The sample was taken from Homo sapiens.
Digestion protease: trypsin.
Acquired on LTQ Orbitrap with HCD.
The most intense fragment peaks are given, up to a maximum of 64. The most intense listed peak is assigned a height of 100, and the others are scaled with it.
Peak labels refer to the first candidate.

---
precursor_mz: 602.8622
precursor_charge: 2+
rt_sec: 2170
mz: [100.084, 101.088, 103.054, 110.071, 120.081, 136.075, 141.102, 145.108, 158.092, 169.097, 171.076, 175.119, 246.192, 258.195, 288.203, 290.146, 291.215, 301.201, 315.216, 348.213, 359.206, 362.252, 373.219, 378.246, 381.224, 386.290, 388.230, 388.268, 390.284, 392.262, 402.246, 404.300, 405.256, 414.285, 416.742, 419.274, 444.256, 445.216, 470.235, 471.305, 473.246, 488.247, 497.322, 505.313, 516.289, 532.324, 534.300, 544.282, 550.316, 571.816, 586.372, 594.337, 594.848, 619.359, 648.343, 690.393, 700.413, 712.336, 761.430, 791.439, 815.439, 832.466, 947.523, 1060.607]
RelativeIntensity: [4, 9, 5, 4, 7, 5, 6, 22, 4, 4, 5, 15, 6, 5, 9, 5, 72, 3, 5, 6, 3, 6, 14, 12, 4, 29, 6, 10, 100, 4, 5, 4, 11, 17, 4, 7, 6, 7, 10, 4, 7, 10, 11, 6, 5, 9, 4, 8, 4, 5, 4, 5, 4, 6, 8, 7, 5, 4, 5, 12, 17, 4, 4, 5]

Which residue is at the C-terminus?
That is lysine (K).

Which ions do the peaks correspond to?
291.215 (y1) | 390.284 (y2) | 505.313 (y3) | 619.359 (y4) | 690.393 (y5) | 791.439 (y6) | 947.523 (y8) | 258.195 (b1) | 315.216 (b2) | 414.285 (b3) | 586.372 (b5) | 700.413 (b6) | 815.439 (b7) | 497.322 (b4-H2O) | 386.290 (a3) | 145.108 (whole tag)

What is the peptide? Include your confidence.
[+144.1021]-LGVTANDVK[+144.1021]
Reliability: firm
Other contenders: -

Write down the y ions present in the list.
y1, y2, y3, y4, y5, y6 and y8.

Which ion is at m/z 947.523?
It is y8 at m/z 947.523: the last 8 residues (GVTANDVK), charge 1+.